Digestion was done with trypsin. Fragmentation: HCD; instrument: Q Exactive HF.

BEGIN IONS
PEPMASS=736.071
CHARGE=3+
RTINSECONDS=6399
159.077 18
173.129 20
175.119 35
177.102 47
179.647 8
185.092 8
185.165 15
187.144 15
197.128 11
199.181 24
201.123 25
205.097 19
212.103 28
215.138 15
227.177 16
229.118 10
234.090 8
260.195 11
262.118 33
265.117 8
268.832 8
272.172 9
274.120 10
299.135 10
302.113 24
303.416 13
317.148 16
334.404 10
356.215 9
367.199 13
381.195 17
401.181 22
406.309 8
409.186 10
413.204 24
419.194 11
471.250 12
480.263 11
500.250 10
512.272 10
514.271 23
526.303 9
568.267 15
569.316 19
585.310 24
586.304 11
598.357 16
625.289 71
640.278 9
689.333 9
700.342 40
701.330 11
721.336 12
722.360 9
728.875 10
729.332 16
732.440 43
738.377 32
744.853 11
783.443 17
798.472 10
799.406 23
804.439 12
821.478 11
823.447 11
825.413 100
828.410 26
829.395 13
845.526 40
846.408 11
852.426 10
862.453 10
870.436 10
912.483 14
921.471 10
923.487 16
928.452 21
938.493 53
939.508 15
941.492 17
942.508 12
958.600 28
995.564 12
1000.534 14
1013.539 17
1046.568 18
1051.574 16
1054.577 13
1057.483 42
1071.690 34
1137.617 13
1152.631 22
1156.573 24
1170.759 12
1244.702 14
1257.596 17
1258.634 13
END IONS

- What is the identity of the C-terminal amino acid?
  K (lysine).

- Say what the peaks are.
  y3 +GYK at 367.199, y5 +SN at 568.267, y6 +G at 625.289, y7 +L at 738.377, y8 +S at 825.413, y8 2+ at 413.204, y9 +L at 938.493, y10 +L at 1051.574, y10 2+ at 526.303, y11 +T at 1152.631, b2 +AS at 159.077, b4 +AS at 317.148, b8 at 729.332, b9 +V at 828.410, b10 +L at 941.492, b11 +I at 1054.577, y9-NH3 at 921.471, b3-H2O at 212.103, b4-H2O at 299.135, b10-H2O at 923.487, b12-H2O at 1137.617, int(PSLDV) at 512.272

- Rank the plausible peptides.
  ASASPSLDVLITLLSLGSNGYK
Reliability: near certain